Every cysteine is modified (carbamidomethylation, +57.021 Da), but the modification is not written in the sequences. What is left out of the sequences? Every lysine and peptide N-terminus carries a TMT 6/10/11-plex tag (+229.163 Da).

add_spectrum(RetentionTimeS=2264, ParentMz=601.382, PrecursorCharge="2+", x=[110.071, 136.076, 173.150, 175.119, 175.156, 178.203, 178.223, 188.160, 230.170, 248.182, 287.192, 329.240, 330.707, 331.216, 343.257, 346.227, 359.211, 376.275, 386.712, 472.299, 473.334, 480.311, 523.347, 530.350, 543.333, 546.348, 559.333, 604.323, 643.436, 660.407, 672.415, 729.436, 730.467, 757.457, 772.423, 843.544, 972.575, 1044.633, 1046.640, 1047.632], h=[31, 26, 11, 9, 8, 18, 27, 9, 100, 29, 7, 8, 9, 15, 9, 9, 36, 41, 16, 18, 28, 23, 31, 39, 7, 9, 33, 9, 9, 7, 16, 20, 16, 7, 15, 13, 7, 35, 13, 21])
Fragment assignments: 376.275 (y1); 473.334 (y2); 530.350 (y3); 643.436 (y4); 730.467 (y5); 843.544 (y6); 359.211 (b1); 472.299 (b2); 559.333 (b3); 672.415 (b4); 729.436 (b5); 331.216 (a1); 230.170 (cleaved tag)
Best match: ELSLGPK
Estimated probability: 0.99
Runners-up: n/a
Calculated mass: 1200.7484 Da | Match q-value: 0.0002 | From protein: Obscurin (Obscn, A2AAJ9) | Taxon: Mus musculus | Precursor neutral mass: 1200.749 Da | Stretches of unproven order: none

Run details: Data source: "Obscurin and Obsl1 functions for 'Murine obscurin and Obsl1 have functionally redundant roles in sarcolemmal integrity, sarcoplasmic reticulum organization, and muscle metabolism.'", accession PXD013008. The sample was obtained from Mus musculus. Recorded for this sample: run type: fraction series; material: soleus muscle. Digested with trypsin. The spectra come from LTQ Orbitrap Elite, and fragmentation was by HCD.